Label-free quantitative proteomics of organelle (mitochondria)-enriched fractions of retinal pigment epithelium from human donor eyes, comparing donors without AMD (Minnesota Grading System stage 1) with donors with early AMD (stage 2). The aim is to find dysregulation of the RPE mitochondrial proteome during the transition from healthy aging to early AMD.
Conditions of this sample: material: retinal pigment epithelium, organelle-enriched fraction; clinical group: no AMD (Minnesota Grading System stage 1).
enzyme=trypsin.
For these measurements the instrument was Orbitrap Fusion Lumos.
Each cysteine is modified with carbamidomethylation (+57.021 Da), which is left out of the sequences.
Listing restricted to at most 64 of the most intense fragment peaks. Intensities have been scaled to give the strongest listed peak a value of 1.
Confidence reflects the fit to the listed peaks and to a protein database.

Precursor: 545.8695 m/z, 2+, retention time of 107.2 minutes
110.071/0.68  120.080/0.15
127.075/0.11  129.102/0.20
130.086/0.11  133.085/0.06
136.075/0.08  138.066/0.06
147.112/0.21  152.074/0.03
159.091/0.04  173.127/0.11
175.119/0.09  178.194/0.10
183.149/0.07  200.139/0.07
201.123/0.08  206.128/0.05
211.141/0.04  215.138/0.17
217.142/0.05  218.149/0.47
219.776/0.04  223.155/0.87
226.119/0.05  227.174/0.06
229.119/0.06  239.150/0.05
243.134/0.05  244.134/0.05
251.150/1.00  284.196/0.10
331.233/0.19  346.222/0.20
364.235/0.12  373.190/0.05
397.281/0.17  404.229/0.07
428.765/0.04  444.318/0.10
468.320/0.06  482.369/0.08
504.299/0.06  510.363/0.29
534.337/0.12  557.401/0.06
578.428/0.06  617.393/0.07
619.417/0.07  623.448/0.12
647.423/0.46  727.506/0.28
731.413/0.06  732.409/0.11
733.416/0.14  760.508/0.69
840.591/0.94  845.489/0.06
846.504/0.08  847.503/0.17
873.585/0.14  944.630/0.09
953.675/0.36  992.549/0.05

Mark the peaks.
147.112 is y1 +K, 218.149 is y2 +A, 331.233 is y3 +I, 444.318 is y4 +L, 557.401 is y5 +L, 727.506 is y7 +GL, 840.591 is y8 +L, 953.675 is y9 +L, 251.150 is b2 +HL, 364.235 is b3 +L, 534.337 is b5 +GL, 647.423 is b6 +L, 760.508 is b7 +L, 873.585 is b8 +I, 944.630 is b9 +A, 129.102 is y1-18, 130.086 is y1-17, 200.139 is y2-18, 201.123 is y2-17, 346.222 is b3-18, 223.155 is a2, 227.174 is int LL, 284.196 is int LLG, 397.281 is int LLGL, 110.071 is imm H

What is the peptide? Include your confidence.
HLLGLLLIAK, 0.99